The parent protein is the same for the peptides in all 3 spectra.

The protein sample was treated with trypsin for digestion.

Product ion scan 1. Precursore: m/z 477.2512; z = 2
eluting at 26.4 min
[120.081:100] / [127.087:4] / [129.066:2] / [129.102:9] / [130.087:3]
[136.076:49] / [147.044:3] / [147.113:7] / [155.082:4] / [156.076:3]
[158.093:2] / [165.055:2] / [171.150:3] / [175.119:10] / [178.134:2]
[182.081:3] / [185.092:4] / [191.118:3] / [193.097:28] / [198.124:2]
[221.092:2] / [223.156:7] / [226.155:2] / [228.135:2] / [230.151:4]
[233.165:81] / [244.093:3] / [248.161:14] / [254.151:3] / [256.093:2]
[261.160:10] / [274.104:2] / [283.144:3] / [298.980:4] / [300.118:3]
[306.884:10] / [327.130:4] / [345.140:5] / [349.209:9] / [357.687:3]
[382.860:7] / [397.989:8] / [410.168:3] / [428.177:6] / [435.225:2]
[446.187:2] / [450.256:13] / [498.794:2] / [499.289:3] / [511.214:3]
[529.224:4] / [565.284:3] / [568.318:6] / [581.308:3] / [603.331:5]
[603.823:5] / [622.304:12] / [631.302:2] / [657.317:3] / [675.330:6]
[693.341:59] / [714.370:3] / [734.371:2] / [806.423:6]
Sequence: FIAGDTTTK
Probability correct: 99%
Explained peaks: imm(F) at 120.08 | a2 at 233.17 | y7 at 693.34 | y2 at 248.16 | y4 at 450.26 | y6 at 622.30 | b2 at 261.16 | y1-H2O at 129.10 | y3 at 349.21 | y1 at 147.11 | y8 at 806.42 | y7-H2O at 675.33 | internal-AGDT at 345.14 | y2-H2O at 230.15 | internal-AGD at 244.09 | y1-NH3 at 130.09 | y5^2 at 283.14 | y5 at 565.28 | internal-AG at 129.07 | internal-GDT-H2O at 256.09 | internal-GDT at 274.10

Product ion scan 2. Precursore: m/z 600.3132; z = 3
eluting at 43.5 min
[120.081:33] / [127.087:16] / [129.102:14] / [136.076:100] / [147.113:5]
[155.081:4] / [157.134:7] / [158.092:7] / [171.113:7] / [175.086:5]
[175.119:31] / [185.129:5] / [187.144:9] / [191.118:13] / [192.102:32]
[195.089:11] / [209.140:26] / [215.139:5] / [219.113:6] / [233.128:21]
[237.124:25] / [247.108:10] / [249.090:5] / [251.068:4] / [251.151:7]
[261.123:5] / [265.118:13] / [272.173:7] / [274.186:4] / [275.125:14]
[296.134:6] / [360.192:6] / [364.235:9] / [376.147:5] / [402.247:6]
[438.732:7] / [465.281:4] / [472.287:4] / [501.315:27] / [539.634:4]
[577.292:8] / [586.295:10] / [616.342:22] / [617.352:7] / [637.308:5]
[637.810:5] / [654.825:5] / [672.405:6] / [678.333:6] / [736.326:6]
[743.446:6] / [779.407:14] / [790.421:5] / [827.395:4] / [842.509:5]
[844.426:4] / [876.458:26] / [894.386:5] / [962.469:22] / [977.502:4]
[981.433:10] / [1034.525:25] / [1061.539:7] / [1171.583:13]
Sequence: YTIIHHGTPYDVQVR
Probability correct: 99%
Explained peaks: imm(Y) at 136.08 | y1 at 175.12 | y4 at 501.32 | y7 at 876.46 | y9 at 1034.53 | a2 at 237.12 | y5 at 616.34 | internal-PY-CO at 233.13 | internal-HH at 275.13 | y6 at 779.41 | y10 at 1171.58 | b2 at 265.12 | internal-HG at 195.09 | b2-H2O at 247.11 | y10^2 at 586.30 | internal-IIH at 364.24 | internal-TI-CO at 187.14 | y10-H2O^2 at 577.29 | y7^2 at 438.73 | y1-NH3 at 158.09 | internal-IH at 251.15 | b3-H2O at 360.19 | y3 at 402.25 | internal-HGT at 296.13 | y11^2 at 654.83 | internal-PYD at 376.15 | internal-PY at 261.12 | internal-TI at 215.14 | y2 at 274.19 | internal-TIIH at 465.28 | y8 at 977.50

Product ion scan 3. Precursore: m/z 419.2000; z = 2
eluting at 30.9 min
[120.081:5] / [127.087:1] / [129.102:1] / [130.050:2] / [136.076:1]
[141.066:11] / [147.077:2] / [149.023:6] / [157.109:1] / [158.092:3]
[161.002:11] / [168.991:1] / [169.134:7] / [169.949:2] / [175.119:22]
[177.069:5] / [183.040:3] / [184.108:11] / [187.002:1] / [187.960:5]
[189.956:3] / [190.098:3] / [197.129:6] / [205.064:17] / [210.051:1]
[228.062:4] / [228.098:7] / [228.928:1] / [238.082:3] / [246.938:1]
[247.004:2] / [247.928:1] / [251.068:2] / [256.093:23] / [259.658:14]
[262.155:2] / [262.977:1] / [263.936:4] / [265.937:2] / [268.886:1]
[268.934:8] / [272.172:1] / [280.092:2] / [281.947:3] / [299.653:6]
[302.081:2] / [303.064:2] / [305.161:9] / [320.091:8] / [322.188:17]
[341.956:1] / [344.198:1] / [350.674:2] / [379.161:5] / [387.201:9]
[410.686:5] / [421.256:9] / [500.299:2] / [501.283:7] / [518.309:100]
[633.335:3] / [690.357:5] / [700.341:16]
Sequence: M[+15.9949]GDPVFR
Probability correct: 99%
Explained peaks: y4 at 518.31 | b3-CH4SO at 256.09 | y1 at 175.12 | y2 at 322.19 | b2 at 205.06 | y4^2 at 259.66 | b2-CH4SO at 141.07 | precursor-CH4SO^2 at 387.20 | y3 at 421.26 | y2-NH3 at 305.16 | b3 at 320.09 | internal-PV-CO at 169.13 | y4-NH3 at 501.28 | internal-PV at 197.13 | imm(F) at 120.08 | a2 at 177.07 | precursor-NH3^2 at 410.69 | y6 at 690.36 | y5 at 633.34 | y1-NH3 at 158.09 | y4-H2O at 500.30 | b3-H2O at 302.08 | internal-PVF at 344.20 | y1-H2O at 157.11

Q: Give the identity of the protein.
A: Propionyl-CoA carboxylase alpha chain, mitochondrial (PTSG_01139, F2U0X4, Salpingoeca rosetta).

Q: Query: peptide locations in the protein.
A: FIAGDTTTK (471-479), MGDPVFR (574-580), YTIIHHGTPYDVQVR (600-614).

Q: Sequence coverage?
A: Residues covered: 31; residues in the protein: 714; coverage: 4%.